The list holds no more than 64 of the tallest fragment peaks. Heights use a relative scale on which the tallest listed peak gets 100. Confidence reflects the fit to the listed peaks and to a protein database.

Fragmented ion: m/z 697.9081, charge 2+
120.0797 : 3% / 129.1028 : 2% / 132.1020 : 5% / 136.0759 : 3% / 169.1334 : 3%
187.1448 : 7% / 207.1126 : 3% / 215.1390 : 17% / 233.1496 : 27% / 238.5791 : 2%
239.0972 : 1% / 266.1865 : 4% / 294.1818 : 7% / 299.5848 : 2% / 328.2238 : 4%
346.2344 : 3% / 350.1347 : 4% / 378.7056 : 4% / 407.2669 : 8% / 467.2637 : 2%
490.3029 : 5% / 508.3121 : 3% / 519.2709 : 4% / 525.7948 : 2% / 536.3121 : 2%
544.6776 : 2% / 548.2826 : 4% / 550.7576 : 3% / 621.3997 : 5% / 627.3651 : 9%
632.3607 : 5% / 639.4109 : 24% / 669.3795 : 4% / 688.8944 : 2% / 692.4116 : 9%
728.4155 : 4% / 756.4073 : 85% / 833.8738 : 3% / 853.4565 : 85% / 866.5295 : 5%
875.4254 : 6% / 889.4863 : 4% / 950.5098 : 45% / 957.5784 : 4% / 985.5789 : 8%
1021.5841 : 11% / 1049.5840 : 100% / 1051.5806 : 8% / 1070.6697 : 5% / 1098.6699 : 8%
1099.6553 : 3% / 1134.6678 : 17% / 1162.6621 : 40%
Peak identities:
132.1020 → y1 +L
233.1496 → y2 +T
346.2344 → y3 +L
639.4109 → y6 +PPV
627.3651 → b5
756.4073 → b6 +E
378.7056 → b6++
853.4565 → b7 +P
950.5098 → b8 +P
1049.5840 → b9 +V
1162.6621 → b10 +L
632.3607 → b11++ +T
215.1390 → y2-H2O
328.2238 → y3-H2O
621.3997 → y6-H2O
692.4116 → b6-CH4SO
985.5789 → b9-CH4SO
1098.6699 → b10-CH4SO
728.4155 → a6
1021.5841 → a9
1134.6678 → a10
688.8944 → prec-H2O++
294.1818 → int. PPV
407.2669 → int. PPVL
508.3121 → int. PPVLT
Possible sequences:
  M[Oxidation]PRLLEPPVLTL [secure]
Mods: oxidation on M1; Species: Homo sapiens

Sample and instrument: Origin (species): Homo sapiens. Recorded for this sample: strain: C1R.B*07:02; material: B-lymphoblastoid cells; genotype: transfected with HLA-B*07:02; treatment: uninfected; extract: HLA class I peptides immunopurified with W6/32 antibody; fraction: pool 4. Undigested sample; no protease applied. Instrument used: Q Exactive.